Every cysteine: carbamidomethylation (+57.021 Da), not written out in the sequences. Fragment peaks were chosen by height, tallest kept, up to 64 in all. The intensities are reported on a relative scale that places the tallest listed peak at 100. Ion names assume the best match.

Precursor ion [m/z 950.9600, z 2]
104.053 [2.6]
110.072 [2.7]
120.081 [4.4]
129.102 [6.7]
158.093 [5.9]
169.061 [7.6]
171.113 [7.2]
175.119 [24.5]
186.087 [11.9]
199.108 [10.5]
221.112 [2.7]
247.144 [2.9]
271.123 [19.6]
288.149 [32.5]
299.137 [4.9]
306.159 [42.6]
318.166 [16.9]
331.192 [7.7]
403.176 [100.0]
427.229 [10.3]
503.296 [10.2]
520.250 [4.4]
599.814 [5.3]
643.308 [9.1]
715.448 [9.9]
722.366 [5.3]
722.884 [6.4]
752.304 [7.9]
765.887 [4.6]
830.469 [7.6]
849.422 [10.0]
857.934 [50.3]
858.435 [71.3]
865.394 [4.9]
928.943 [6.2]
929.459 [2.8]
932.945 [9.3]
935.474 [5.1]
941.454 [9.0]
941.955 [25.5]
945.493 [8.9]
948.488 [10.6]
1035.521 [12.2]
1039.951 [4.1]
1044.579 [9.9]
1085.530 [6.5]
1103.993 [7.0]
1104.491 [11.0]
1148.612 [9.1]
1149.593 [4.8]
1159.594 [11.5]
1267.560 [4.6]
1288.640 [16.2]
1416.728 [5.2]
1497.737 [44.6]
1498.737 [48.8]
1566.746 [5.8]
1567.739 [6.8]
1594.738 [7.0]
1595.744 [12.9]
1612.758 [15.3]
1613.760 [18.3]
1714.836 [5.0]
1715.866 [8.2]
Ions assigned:
y1 +R: 175.119
y4 +SQL: 503.296
y6 +LV: 715.448
y7 +D: 830.469
y8 +D: 945.493
y9 +V: 1044.579
y10 +D: 1159.594
y11 +E: 1288.640
y12 +K: 1416.728
y13^2+ +N: 765.887
y15 +PS: 1714.836
y15^2+: 857.934
b2 +GQ: 186.087
b15: 1612.758
y15-NH3^2+: 849.422
b2-NH3: 169.061
b15-H2O: 1594.738
b15-NH3: 1595.744
a2: 158.093
prec-H2O^2+: 941.454
prec-NH3^2+: 941.955
int. PSN: 299.137
int. PSNK: 427.229
y15^2+ iso1: 858.435
b15 iso1: 1613.760
Putative IDs:
1. GQPSNKEDVDDLVSQLR as its M+1 isotope 0.80
2. GQPSN(+0.98)KEDVDDLVSQLR 0.05
Protein: Nucleoprotein TPR (TPR, P12270)
Observed mass: 1899.905 Da (M+1 peak)

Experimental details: The sample comes from Homo sapiens. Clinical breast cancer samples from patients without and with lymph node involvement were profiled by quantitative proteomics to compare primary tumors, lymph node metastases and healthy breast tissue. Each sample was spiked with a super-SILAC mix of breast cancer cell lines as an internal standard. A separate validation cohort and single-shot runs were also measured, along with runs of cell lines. The sample: strain: MCF7; material: cell line. Proteolysis was carried out with trypsin. Precursors were fragmented using HCD.